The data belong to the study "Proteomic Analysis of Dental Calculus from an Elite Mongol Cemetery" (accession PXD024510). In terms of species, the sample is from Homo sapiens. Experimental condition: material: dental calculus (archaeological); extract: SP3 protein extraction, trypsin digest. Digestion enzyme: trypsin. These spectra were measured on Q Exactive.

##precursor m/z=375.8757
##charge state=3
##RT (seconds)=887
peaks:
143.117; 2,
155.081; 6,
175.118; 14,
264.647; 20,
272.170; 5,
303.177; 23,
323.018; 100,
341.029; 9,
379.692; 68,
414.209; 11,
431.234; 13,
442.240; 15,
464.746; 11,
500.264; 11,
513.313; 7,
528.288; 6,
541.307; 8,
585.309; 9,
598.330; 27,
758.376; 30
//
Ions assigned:
175.12: y1
303.18: y3
431.23: y4
528.29: y5
264.65: y5++
585.31: y6
442.24: b4
541.31: b5
598.33: b6
414.21: y4-NH3
513.31: a5
Suggested sequence: ERGVVGPQGAR (0.99)
Modifications: none
Elemental formula: C46H80N18O15
Calculated monoisotopic mass: 1124.6051 Da
Precursor mass error: +0.2 ppm
Share of listed intensity explained: 39%
Backbone bonds with an ion: 6 of 10
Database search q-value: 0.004
Source protein: Collagen alpha-2(I) chain (COL1A2, P08123)
Protein positions: 155-165
Protein's organism: Homo sapiens
Residues whose order the peaks leave open: E1-V4, G9-A10